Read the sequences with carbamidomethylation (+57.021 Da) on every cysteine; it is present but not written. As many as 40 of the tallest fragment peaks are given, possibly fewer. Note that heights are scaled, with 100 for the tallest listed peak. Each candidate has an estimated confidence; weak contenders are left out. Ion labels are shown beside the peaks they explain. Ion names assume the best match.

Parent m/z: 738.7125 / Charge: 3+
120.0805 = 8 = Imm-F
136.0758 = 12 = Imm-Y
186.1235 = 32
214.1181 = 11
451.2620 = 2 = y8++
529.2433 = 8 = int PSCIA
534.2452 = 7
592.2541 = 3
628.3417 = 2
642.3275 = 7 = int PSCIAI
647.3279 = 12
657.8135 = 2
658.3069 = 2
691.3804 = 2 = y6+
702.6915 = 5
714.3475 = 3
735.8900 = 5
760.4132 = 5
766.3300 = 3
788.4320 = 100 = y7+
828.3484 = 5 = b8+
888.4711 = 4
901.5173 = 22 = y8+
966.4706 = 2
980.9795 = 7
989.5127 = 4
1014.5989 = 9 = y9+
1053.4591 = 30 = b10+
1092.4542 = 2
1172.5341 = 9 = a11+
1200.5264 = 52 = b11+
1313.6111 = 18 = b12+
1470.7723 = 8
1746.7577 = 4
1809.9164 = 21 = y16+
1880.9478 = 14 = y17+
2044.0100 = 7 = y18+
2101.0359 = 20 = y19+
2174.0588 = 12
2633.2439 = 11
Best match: LGYAGNTEPQFIIPSCIAIK and a sodium ion in place of a proton (+21.982 Da), position not fixed by the fragments
ID confidence: 90%
Protein match: Actin-related protein 3 (ACTR3, P61158)
Protein positions: 19-38

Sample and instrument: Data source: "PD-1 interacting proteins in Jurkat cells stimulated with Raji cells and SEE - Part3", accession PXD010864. Organism: Homo sapiens. Sample conditions: strain: Jurkat T cells with Raji B cells; material: cell lysate; extract: Strep-Tactin affinity purification of PD-1 complexes. The proteins had been digested by trypsin. Run on Orbitrap Fusion Lumos. The software merged each recognised isotope cluster into one peak at charge 1.